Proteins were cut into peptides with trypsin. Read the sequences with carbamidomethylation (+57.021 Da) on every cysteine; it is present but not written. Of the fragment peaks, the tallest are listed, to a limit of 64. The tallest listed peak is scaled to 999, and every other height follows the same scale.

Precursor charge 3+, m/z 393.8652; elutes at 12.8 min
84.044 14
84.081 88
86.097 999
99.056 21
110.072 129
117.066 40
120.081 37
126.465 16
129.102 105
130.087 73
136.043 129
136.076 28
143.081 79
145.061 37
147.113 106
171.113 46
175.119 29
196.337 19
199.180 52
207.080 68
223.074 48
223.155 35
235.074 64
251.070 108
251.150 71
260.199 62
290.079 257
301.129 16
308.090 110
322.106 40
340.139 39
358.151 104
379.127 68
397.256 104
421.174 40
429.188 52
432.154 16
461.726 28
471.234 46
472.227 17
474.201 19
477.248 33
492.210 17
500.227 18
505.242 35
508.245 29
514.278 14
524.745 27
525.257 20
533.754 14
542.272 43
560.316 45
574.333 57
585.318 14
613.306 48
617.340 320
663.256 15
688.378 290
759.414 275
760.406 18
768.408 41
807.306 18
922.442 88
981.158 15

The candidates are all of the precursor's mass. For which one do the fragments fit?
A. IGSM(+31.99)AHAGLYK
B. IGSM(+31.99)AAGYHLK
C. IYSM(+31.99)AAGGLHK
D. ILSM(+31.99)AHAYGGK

Candidate B.

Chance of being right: 90%
Annotated peaks: Imm-L/I at 86.097, y5 at 617.340, y6 at 688.378, y7 at 759.414, internal GSM(+31.99)-H2O at 290.079, Imm-H at 110.072, internal GSM(+31.99) at 308.090, internal SM(+31.99) at 251.070, y1 at 147.113, y1-H2O at 129.102, y3 at 397.256, internal GYH at 358.151, Imm-K-NH3 at 84.081, y8 at 922.442, internal AA at 143.081, y1-NH3 at 130.087, internal HL at 251.150, internal M(+31.99)A-CO at 207.080, internal GSM(+31.99)A at 379.127, internal M(+31.99)A at 235.074, y2 at 260.199, internal AGYH at 429.188, internal SM(+31.99)-CO at 223.074, internal GYHL at 471.234, b2 at 171.113, y4 at 560.316, internal SM(+31.99)A at 322.106, internal GS-CO at 117.066, b4 at 421.174, internal GS at 145.061, internal HL-CO at 223.155, y9²⁺ at 505.242, Imm-Y at 136.076, y8²⁺ at 461.726, y10-H2O²⁺ at 524.745, b5-H2O at 474.201, b5 at 492.210, internal YH at 301.129, y10²⁺ at 533.754